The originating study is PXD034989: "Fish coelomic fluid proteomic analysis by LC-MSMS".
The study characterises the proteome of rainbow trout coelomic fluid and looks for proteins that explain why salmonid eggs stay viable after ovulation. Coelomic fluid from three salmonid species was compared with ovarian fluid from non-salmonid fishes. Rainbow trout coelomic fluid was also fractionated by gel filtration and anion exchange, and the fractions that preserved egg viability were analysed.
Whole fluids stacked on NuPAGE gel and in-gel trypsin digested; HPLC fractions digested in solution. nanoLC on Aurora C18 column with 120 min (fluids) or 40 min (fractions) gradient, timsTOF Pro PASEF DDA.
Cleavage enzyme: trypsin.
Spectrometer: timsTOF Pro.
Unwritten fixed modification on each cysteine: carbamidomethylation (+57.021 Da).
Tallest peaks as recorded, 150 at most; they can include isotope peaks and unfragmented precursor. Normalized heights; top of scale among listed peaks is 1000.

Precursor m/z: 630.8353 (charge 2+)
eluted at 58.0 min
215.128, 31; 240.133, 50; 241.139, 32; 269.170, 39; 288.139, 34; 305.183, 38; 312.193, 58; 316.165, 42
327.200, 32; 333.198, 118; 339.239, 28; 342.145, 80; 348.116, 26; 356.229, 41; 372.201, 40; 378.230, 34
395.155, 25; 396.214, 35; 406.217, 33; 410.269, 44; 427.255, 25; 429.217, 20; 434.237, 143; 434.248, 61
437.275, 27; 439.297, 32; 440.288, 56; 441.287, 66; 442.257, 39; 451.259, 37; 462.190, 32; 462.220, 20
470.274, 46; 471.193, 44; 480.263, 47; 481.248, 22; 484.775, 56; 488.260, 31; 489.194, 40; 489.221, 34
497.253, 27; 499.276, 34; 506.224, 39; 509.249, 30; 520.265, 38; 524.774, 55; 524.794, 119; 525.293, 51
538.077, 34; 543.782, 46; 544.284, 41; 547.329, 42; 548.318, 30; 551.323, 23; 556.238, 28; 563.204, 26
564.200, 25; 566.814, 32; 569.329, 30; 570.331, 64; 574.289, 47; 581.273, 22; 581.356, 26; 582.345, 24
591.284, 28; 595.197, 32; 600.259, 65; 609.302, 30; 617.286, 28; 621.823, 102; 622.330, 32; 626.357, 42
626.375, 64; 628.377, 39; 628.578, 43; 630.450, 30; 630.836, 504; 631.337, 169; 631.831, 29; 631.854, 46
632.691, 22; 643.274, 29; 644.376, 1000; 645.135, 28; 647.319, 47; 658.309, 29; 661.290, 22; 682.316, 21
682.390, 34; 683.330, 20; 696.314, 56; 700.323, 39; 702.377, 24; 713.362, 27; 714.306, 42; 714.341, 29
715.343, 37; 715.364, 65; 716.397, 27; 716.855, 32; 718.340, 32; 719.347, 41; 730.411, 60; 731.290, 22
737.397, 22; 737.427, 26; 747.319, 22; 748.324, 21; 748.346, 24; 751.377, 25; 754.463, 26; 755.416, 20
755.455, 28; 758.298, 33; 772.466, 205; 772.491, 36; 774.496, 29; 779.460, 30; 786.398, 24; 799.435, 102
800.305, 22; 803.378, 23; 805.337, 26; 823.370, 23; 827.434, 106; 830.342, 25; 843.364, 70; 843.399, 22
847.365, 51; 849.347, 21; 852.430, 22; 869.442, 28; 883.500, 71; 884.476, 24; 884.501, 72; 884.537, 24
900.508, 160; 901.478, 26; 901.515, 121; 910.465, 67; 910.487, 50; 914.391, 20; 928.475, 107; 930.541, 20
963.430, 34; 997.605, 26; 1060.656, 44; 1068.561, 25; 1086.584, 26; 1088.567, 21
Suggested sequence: (-17.03)-QTFEKPLTWK - firm
Modified residues: cyclisation to pyroglutamate on the N-terminus; Molecular formula: C61H89N13O16; Monoisotopic mass: 1259.6550 Da; Precursor error: +0.8 ppm; Cleavages seen: 7 of 9; Order not shown by the fragments: Q1-T2, W9-K10
Assignments: 644.376 -> y5 | 630.836 -> parent++ | 772.466 -> y6 | 631.337 -> parent++ M+1 | 434.237 -> y3 | 524.794 -> y8++ | 333.198 -> y2 | 928.475 -> b8 | 827.434 -> b7 | 621.823 -> parent-H2O++ | 799.435 -> a7 | 342.145 -> b3-H2O | 884.501 -> y7-NH3 | 883.500 -> y7-H2O | 910.465 -> b8-H2O | 600.259 -> b5-NH3 | 626.375 -> y5-H2O | 312.193 -> int(PLT) | 440.288 -> int(KPLT) | 525.293 -> y8++ M+1 | 471.193 -> b4-H2O | 316.165 -> y2-NH3 | 547.329 -> y4 | 489.194 -> b4 | 442.257 -> y7-H2O++ | 451.259 -> y7++ | 378.230 -> y6-NH3++ | 622.330 -> parent-H2O++ M+1 | 566.814 -> y9-NH3++ | 714.341 -> b6 | 339.239 -> int(KPL) | 617.286 -> b5 | 755.455 -> y6-NH3 | 754.463 -> y6-H2O